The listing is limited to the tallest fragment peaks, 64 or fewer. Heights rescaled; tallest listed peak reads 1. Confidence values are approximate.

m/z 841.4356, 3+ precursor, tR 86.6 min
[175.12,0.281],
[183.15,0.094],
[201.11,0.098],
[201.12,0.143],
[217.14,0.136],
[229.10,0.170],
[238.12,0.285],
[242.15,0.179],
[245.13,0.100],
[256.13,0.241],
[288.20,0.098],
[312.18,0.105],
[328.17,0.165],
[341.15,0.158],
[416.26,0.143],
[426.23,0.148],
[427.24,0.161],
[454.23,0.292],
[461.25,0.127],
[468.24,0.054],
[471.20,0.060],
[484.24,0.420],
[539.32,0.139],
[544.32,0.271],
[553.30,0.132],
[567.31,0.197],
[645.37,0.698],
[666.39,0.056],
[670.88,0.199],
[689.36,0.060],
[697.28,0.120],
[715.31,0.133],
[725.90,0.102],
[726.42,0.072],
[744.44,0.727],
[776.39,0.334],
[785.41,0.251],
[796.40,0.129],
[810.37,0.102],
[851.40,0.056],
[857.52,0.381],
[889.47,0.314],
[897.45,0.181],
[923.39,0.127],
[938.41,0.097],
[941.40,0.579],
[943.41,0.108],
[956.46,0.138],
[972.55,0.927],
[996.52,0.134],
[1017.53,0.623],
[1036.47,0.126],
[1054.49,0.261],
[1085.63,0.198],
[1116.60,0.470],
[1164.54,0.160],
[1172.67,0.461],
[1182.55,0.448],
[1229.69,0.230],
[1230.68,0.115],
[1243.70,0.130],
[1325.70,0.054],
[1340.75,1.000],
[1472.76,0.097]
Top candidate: MLSGPN(deam)GGPEIQPASIDIVTQQLR
Match confidence: high
PTMs: deamidation on N6; Elemental formula: C108H180N30O37S; Precursor error: +0.1 ppm; Backbone bonds with an ion: 16 of 23; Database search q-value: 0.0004; Taxon: Paracoccus denitrificans; Measured neutral mass: 2521.285 Da; Residues whose order the peaks leave open: M1-L2, S3-G8, P9-E10
Peak assignments: [(175.12, "y(1)"), (288.20, "y(2)"), (416.26, "y(3)"), (544.32, "y(4)"), (645.37, "y(5)"), (744.44, "y(6)"), (857.52, "y(7)"), (972.55, "y(8)"), (1085.63, "y(9)"), (1172.67, "y(10)"), (1243.70, "y(11)"), (1340.75, "y(12)"), (670.88, "y(12)^2"), (245.13, "b(2)"), (715.31, "b(8)"), (941.40, "b(10)"), (1054.49, "b(11)"), (1182.55, "b(12)"), (725.90, "y(13)-18^2"), (923.39, "b(10)-18"), (1036.47, "b(11)-18"), (1164.54, "b(12)-18"), (217.14, "a(2)"), (201.12, "int(LS)"), (238.12, "int(PAS-18)"), (242.15, "int(IQ)"), (256.13, "int(PAS)"), (341.15, "int(GGPE)"), (468.24, "int(PEIQ)"), (484.24, "int(PASID)")]

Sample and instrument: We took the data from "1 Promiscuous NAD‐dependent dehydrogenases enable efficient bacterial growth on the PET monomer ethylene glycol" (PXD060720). The biological source of the sample is Paracoccus denitrificans SD1. Sample details: material: cells. Digestion: trypsin. The measurements used Orbitrap Exploris 480 as the mass spectrometer and HCD for fragmentation.